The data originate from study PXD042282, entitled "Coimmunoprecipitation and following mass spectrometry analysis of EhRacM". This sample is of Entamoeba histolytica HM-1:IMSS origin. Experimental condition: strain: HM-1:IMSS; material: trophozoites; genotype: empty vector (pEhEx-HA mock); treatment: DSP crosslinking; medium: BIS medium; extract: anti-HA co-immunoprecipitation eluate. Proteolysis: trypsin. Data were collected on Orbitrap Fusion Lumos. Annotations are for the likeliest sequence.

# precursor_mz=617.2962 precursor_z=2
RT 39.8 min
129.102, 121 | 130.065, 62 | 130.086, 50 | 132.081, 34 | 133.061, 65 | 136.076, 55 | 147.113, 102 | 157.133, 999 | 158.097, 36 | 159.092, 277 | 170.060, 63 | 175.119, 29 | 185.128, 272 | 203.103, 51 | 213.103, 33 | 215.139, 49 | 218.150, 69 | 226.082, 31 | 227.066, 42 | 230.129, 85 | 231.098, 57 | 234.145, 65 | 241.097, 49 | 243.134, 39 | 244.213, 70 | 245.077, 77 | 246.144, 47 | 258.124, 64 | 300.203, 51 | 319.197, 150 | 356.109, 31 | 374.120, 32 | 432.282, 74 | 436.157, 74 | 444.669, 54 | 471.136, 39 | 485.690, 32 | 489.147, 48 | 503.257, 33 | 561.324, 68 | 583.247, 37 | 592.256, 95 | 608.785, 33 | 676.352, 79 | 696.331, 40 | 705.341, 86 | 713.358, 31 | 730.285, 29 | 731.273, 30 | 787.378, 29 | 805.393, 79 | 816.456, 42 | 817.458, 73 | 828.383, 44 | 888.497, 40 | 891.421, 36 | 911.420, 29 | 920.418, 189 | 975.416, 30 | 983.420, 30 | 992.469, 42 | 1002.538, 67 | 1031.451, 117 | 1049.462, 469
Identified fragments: y1 +K = 147.11; y2 +A = 218.15; y3 +T = 319.20; y4 +L = 432.28; y5 +E = 561.32; y6 +D = 676.35; y7 +E = 805.39; y8 +D = 920.42; y9 +E = 1049.46; b2 +AI = 185.13; y1-H2O = 129.10; y1-NH3 = 130.09; y7-H2O = 787.38; y9-H2O = 1031.45; a2 = 157.13; p-NH3^2 = 608.79; LT internal = 215.14; ED-H2O internal = 227.07; IE internal = 243.13; ED internal = 245.08; EDE-H2O internal = 356.11; EDE internal = 374.12; EDED internal = 489.15
First choice: AIEDEDELTAK (prob. 99%)
Calculated monoisotopic mass: 1232.5772 Da; Precursor error: +0.5 ppm; Matched intensity: 59%; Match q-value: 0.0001; Protein's organism: Entamoeba histolytica; Measured neutral mass: 1232.578 Da
Probably co-isolated: QNTWINEDSK (2+), giving y2 = 234.15; y5 = 592.26; y6 = 705.34; y7 = 891.42; y8 = 992.47